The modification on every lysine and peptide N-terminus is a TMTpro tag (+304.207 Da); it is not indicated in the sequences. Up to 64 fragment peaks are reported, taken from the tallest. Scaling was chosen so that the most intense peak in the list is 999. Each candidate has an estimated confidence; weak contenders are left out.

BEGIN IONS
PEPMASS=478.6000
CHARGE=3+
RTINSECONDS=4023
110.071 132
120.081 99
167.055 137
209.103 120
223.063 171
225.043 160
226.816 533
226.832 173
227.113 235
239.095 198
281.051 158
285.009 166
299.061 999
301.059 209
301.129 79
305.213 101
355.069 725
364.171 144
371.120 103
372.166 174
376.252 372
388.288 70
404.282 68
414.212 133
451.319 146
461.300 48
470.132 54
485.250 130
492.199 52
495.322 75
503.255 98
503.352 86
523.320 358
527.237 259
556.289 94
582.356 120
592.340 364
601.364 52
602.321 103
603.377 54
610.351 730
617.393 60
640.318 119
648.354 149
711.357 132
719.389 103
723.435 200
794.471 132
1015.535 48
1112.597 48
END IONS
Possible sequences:
1. AFSLAIYHAH, probability 99%
Chemical formula: C62[13C]7H101N15[15N]2O16
Precursor error: -0.4 ppm
Intensity explained: 45%
Backbone bonds with an ion: 8 of 9
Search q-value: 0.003
Precursor neutral mass: 1432.778 Da
Peak labels: 110.071 -> H immonium; 120.081 -> F immonium; 209.103 -> y2-H2O; 227.113 -> y2; 305.213 -> intact tag; 364.171 -> y3; 372.166 -> YHA internal; 376.252 -> b1; 414.212 -> IYH internal; 485.250 -> AIYH internal; 495.322 -> a2; 523.320 -> b2; 527.237 -> y4; 582.356 -> a3; 592.340 -> b3-H2O; 610.351 -> b3; 640.318 -> y5; 711.357 -> y6; 723.435 -> b4; 794.471 -> b5

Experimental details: Proteins were digested with trypsin. Mass spectrometer used: Orbitrap Fusion Lumos.